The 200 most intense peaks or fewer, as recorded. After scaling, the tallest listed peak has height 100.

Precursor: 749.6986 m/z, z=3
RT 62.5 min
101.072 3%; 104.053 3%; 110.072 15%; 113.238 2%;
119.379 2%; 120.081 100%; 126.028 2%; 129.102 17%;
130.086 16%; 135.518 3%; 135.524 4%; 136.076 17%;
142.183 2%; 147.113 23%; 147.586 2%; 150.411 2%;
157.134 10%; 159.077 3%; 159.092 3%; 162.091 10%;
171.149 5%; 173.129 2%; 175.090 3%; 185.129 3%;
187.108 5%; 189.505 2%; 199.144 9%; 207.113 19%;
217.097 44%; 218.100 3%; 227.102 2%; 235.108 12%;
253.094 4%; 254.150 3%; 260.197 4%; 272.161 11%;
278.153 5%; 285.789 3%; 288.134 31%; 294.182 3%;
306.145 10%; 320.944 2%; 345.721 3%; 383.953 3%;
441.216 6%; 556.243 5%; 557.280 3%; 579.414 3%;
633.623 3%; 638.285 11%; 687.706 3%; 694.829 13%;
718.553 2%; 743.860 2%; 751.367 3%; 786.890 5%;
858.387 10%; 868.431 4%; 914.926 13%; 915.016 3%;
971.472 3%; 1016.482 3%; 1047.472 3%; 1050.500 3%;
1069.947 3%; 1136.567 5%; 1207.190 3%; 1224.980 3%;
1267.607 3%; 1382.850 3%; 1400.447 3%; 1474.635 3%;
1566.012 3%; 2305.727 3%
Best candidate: FSALLNDC(+57.02)IRHLNHDYMK (0.99)
Mods: carbamidomethylation on C8
Elemental formula: C98H151N29O28S2
Calculated mass: 2246.0725 Da
Precursor mass error: +0.7 ppm
Matched intensity: 70%
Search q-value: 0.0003
Protein: Protein Niban 1 (Niban1, Q3UW53)
Location: 186-203
Taxon: Mus musculus
Precursor neutral mass: 2246.074 Da
Order not fixed by the main ion series: N6-D7, C8-H14
Fragment matches:
104.05 imm M
110.07 imm H
120.08 imm F
129.10 y1-H2O
130.09 y1-NH3
136.08 imm Y
147.11 y1
157.13 int(AL-CO)
159.08 int(SA)
185.13 int(AL)
207.11 a2
217.10 b2-H2O
218.10 b2-H2O 13C
235.11 b2
253.09 int(HD)
254.15 int(SAL-H2O)
272.16 int(SAL)
278.15 y2
288.13 b3-H2O
306.15 b3
441.22 y3
556.24 y4
743.86 y11++
858.39 y13++
914.93 y14++
971.47 y15++
1016.48 b9-H2O
1050.50 y17++

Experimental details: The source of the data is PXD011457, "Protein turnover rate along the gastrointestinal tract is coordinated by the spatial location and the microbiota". Origin (species): Mus musculus. Recorded for this sample: fraction: SAX fraction pH 3. Digestion: trypsin. Precursor fragmentation: HCD.